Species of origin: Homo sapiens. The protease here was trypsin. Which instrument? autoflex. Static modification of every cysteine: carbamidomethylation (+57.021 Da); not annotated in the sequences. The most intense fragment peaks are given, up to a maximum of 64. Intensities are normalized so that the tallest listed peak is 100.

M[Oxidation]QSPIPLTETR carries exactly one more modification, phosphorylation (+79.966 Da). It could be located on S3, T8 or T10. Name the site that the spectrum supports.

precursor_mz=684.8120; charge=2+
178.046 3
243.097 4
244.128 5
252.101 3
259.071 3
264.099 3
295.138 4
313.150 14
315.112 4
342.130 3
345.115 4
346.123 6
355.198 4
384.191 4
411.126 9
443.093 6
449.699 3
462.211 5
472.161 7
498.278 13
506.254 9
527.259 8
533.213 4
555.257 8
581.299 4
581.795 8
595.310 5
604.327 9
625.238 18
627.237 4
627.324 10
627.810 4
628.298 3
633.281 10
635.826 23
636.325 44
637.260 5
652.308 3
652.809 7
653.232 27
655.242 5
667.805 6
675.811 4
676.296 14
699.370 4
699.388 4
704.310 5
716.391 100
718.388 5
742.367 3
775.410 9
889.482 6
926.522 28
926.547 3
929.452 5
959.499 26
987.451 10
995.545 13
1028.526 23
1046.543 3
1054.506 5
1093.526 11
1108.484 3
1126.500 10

The peptide is M[Oxidation]QS[Phospho]PIPLTETR, with the modification on S3. The assignment to S3 agrees with b5 at 653.232, y6 at 716.391 and y8 at 926.522, while the assignment to T8 does not. Supporting ion data: b5 at 653.232, y6 at 716.391 and y8 at 926.522. Fit: S3, not T10.

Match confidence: almost certain, 99%
Peak annotations:
- y6, 716.391
- y8, 926.522
- b5, 653.232
- parent-H3PO4^2, 635.826
- a5, 625.238
- parent-NH3^2, 676.296
- y9-H3PO4^2, 498.278
- y9-H3PO4, 995.545
- y9, 1093.526
- y4, 506.254
- b5-H3PO4, 555.257
- parent-CH4SO^2, 652.809
- b3, 443.093
- b3-H3PO4, 345.115
- y6-NH3, 699.370
- parent-H2O^2, 675.811
- b6-H3PO4, 652.308
- b2-NH3, 259.071